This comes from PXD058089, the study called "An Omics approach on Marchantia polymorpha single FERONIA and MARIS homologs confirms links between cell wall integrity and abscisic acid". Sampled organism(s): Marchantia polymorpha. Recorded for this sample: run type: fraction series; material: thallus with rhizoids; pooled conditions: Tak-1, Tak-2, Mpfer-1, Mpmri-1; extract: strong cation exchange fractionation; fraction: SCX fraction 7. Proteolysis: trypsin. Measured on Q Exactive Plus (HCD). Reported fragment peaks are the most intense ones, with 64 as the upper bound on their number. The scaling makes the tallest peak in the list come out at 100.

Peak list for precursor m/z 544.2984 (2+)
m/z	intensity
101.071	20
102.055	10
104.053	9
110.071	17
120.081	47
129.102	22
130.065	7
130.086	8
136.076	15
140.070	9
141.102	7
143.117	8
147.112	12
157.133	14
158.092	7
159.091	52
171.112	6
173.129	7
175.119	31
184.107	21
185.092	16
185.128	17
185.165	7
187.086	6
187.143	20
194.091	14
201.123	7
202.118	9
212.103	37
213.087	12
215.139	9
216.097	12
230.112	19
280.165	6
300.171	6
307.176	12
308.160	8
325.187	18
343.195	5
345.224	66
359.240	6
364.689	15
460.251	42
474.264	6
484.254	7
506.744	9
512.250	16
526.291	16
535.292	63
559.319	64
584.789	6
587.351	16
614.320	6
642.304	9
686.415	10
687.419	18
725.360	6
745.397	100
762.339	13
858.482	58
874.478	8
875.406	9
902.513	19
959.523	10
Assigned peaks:
745.397  y6
345.224  y3
559.319  y5
535.292  p-H2O 2+
858.482  y7
159.091  immonium W
460.251  y4
212.103  b2-H2O
175.119  y1
187.143  internal TI-CO
101.071  a1
230.112  b2
325.187  b3-H2O
512.250  b4-NH3
364.689  y6-NH3 2+
213.087  b2-NH3
959.523  y8
215.139  internal TI
202.118  a2
143.117  internal GI-CO
158.092  y1-NH3
300.171  internal IW
280.165  y5 2+
725.360  b6-H2O
171.112  internal GI
343.195  b3
Leading candidate: QTIWVDGIR (confidence 0.99)
Calculated monoisotopic mass: 1086.5822 Da; Precursor error: +0.0 ppm; Explained intensity: 60%; Cleavages seen: 7 of 8; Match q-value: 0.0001; Source protein: RING-type E3 ubiquitin transferase (AXG93_2752s1940, A0A176VTN7); Taxon: Marchantia polymorpha; Order not shown by the fragments: G7-I8